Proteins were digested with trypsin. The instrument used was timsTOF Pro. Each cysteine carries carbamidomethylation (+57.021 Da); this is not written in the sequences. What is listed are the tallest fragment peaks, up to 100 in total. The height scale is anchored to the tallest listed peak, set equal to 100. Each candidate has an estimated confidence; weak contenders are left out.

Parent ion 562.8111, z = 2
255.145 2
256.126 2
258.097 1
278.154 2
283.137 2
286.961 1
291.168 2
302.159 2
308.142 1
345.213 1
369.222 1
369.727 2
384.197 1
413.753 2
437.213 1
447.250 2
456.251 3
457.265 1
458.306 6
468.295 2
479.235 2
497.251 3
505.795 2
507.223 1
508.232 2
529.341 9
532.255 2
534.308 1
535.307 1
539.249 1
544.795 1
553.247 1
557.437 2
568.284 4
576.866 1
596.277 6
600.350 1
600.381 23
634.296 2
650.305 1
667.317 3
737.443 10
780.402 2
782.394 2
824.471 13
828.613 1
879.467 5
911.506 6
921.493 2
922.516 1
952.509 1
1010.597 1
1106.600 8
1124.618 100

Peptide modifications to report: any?
The answer is no.

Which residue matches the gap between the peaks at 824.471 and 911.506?
Subtraction gives 87.035, which matches the residue mass of serine (S) (87.032).

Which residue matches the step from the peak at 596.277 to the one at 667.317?
Here the gap is 71.040, a match for alanine (A) with its residue mass of 71.037.

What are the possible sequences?
* GGVSSHAALVAR | 0.99

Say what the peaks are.
283.137: b_4-H2O | 369.222: y_7²⁺ | 447.250: y_9-H2O²⁺ | 456.251: y_9²⁺ | 458.306: y_4 | 505.795: y_10²⁺ | 507.223: b_6-H2O | 529.341: y_5 | 534.308: y_11²⁺ | 568.284: a_7 | 596.277: b_7 | 600.381: y_6 | 667.317: b_8 | 737.443: y_7 | 780.402: b_9 | 824.471: y_8 | 879.467: b_10 | 911.506: y_9 | 1124.618: precursor